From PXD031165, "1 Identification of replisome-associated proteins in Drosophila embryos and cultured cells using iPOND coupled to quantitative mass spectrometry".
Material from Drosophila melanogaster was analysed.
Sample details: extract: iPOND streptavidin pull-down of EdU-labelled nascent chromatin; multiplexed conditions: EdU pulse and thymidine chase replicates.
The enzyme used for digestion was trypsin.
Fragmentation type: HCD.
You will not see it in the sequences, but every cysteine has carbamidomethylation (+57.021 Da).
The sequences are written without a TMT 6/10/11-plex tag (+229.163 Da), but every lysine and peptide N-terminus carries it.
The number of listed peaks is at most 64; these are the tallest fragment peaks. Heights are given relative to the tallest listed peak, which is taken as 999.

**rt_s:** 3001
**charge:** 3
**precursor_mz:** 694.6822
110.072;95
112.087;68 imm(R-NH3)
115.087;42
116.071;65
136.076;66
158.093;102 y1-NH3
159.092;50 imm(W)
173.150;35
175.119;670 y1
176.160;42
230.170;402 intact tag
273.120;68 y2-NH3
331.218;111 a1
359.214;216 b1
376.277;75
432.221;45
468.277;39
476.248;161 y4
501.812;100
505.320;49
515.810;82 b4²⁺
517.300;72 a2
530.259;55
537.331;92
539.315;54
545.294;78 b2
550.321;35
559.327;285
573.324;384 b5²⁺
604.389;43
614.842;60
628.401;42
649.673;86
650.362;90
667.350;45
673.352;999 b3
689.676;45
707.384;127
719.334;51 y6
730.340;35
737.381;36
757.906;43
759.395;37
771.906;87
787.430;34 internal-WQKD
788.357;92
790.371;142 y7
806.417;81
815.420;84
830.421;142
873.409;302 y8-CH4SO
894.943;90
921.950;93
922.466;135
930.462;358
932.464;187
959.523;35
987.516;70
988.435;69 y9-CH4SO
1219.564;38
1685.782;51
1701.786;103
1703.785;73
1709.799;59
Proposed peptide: EWQKDM(ox)ANESVDR 99%
Precursor error: -0.3 ppm | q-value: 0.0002 | Protein match: GH05406p (mRpS30, Q9VXP3) | Precursor neutral mass: 2081.025 Da